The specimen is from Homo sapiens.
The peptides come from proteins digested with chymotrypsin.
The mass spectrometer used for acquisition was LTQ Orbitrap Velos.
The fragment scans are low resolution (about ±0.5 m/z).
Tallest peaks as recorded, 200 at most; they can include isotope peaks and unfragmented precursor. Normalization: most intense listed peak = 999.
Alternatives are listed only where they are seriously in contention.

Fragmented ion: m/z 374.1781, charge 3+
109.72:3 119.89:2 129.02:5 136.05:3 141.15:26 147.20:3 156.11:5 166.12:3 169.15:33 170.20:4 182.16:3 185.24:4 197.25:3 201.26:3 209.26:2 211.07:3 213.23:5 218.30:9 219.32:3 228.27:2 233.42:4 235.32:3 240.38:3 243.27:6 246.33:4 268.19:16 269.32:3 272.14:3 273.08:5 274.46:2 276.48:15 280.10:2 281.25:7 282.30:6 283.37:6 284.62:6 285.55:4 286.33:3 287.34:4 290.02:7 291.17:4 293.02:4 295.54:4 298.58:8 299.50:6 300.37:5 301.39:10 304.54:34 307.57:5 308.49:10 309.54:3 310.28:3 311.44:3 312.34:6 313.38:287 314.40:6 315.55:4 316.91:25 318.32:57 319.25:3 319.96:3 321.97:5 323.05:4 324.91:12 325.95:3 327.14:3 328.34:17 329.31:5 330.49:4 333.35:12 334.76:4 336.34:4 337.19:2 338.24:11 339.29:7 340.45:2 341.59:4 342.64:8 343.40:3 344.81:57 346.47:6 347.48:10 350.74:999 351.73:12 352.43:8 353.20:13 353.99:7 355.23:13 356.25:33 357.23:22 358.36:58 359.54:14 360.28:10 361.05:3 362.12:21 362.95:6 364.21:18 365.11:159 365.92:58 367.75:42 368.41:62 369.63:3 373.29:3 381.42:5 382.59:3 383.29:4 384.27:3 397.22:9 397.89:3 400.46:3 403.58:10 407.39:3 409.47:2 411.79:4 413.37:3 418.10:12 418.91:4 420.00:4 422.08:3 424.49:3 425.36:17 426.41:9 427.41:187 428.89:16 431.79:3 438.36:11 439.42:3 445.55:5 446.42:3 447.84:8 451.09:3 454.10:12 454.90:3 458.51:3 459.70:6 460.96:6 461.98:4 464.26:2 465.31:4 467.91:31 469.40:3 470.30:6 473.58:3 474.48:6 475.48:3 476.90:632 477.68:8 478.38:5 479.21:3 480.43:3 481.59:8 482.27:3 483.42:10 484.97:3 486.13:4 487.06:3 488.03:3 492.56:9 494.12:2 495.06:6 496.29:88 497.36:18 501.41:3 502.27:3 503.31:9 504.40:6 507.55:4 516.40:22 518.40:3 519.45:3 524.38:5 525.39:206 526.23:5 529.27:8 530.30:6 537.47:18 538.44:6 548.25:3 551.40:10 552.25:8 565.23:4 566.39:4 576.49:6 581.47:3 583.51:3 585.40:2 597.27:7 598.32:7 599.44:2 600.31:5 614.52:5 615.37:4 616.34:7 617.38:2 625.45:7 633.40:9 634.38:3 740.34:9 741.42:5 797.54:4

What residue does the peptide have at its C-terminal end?
Histidine, symbol H.

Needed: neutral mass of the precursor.
1119.512 Da; that is (m/z − 1.00728) times 3.

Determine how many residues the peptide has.
The peptide has 10 residues.

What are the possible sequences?
APVLDC[Carbamidomethyl]HTAH 0.99

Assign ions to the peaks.
313.38 = y5 2+, 427.41 = y7 2+, 476.90 = y8 2+, 318.32 = y8 3+, 525.39 = y9 2+, 350.74 = y9 3+, 169.15 = b2, 496.29 = b5, 467.91 = y8-H2O 2+, 516.40 = y9-H2O 2+, 141.15 = a2, 368.41 = precursor-H2O 3+, 497.36 = b5 13C

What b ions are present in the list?
b2 and b5.

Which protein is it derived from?
Elongation factor 1-alpha 1 (EEF1A1, P68104), residues 358 to 367.